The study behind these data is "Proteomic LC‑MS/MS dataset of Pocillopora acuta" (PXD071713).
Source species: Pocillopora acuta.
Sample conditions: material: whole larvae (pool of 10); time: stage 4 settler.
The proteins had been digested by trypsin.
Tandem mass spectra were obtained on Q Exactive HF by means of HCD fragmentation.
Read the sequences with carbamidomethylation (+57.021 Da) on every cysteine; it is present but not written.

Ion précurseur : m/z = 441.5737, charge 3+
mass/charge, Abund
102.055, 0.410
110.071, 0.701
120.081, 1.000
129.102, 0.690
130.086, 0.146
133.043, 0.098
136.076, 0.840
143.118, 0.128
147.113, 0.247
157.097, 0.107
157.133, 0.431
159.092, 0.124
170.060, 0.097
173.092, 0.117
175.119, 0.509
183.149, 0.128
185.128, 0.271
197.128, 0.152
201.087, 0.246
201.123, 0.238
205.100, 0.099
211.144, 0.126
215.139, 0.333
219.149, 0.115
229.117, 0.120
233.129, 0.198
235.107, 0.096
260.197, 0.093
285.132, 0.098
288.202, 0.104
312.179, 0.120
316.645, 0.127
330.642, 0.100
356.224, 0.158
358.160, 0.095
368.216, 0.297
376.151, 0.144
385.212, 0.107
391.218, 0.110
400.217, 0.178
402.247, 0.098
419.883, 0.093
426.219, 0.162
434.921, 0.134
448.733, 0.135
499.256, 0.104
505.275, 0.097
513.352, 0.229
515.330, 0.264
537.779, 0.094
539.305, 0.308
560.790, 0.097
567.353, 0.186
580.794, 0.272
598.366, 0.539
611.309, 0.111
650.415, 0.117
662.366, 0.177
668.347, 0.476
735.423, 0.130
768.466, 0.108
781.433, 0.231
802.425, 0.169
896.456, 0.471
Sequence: LAEIDIELNHR
Match confidence: firm, 99%
Mods: none; Formula: C57H95N17O19; Theoretical neutral mass: 1321.6990 Da; Backbone bonds with an ion: 9 of 10; Stretches of unproven order: L1-A2
Fragment matches:
* 175.12 = y1 +R
* 312.18 = y2 +H
* 426.22 = y3 +N
* 539.31 = y4 +L
* 668.35 = y5 +E
* 781.43 = y6 +I
* 391.22 = y6++
* 896.46 = y7 +D
* 448.73 = y7++
* 505.28 = y8++ +I
* 185.13 = b2 +LA
* 205.10 = y3-NH3++
* 560.79 = y9-H2O++
* 157.13 = a2
* 358.16 = int. EID
* 102.06 = immonium E
* 110.07 = immonium H